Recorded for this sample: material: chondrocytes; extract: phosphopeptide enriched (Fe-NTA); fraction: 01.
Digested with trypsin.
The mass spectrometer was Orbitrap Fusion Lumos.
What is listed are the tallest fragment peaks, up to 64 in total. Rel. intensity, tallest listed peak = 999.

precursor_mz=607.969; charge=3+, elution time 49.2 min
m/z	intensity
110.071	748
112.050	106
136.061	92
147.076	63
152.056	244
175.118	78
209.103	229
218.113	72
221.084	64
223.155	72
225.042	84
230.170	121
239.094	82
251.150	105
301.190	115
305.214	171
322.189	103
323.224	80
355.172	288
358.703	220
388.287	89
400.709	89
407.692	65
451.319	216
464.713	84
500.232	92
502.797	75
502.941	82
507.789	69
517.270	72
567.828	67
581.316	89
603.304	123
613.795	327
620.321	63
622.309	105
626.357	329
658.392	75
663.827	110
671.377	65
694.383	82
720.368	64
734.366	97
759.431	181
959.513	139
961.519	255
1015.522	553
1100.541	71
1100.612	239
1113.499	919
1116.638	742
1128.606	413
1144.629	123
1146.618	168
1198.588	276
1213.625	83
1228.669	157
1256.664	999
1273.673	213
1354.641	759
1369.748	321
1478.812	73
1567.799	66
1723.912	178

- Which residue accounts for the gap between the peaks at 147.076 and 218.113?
  The gap amounts to 71.037; the matching residue is alanine (A) at residue mass 71.037.

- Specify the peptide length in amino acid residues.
  14 amino acid residues.

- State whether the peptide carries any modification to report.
  Yes, it bears a TMTpro tag on the N-terminus and phosphorylation on S3.

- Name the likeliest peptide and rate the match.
  [TMTpro]-RAS[Phospho]DGGANIQLHAQ, 0.99

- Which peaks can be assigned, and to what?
  110.071 imm(H) | 147.076 y1+ | 209.103 HA internal | 218.113 y2+ | 223.155 LH-CO internal | 251.150 LH internal | 301.190 b3-H3PO4++ | 305.214 intact tag | 322.189 LHA internal | 355.172 y3+ | 358.703 b4-H3PO4++ | 407.692 b4++ | 464.713 b6++ | 500.232 b7++ | 613.795 b9++ | 734.366 b11++ | 1015.522 b8-H3PO4+ | 1113.499 b8+ | 1128.606 b9-H3PO4+ | 1256.664 b10-H3PO4+ | 1354.641 b10+ | 1369.748 b11-H3PO4+

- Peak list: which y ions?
  y1, y2 and y3.

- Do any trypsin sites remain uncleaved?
  1 missed: after R1.